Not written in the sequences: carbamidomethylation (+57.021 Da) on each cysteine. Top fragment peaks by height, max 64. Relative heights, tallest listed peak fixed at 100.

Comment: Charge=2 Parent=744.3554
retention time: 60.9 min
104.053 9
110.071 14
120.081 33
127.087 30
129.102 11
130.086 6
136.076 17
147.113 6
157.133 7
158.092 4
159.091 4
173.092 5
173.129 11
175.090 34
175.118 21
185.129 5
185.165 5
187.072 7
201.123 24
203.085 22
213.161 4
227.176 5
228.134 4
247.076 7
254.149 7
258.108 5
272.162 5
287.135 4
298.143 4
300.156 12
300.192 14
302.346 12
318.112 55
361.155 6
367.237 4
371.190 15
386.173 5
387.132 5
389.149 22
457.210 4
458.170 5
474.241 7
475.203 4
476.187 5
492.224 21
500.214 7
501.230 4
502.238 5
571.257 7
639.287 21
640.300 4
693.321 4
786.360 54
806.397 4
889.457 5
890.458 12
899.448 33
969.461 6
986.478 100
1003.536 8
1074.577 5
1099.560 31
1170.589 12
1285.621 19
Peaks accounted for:
175.118: y1 +R
492.224: y4 +GME
639.287: y5 +F
786.360: y6 +F
899.448: y7 +I
986.478: y8 +S
1099.560: y9 +L
1170.589: y10 +A
1285.621: y11 +D
203.085: b2 +AM
318.112: b3 +D
389.149: b4 +A
502.238: b5 +L
158.092: y1-NH3
287.135: y2-NH3
475.203: y4-NH3
969.461: y8-NH3
571.257: b6-H2O
175.090: a2
361.155: a4
474.241: a5
157.133: int AL-CO
173.129: int LS-CO
185.129: int AL
187.072: int DA
201.123: int LS
247.076: int MD
254.149: int ALS-H2O
272.162: int ALS
300.156: int DAL
104.053: Imm-M
120.081: Imm-F
Putative peptide: AMDALSIFFGMER, 99%
Modified residues: none
Chemical formula: C66H102N16O19S2
Monoisotopic mass: 1486.6949 Da
Mass error: +0.9 ppm
Matched intensity: 72%
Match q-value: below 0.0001
Stretches of unproven order: A1-M2, G10-E12

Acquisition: Sample from Giardia duodenalis assemblage B. Conditions of this sample: strain: WBC6; material: trophozoites; genotype: wild type (untransfected); medium: modified TYI-S-33. Digestion of the proteins employed trypsin. Fragmentation by HCD; spectra measured on Q Exactive HF.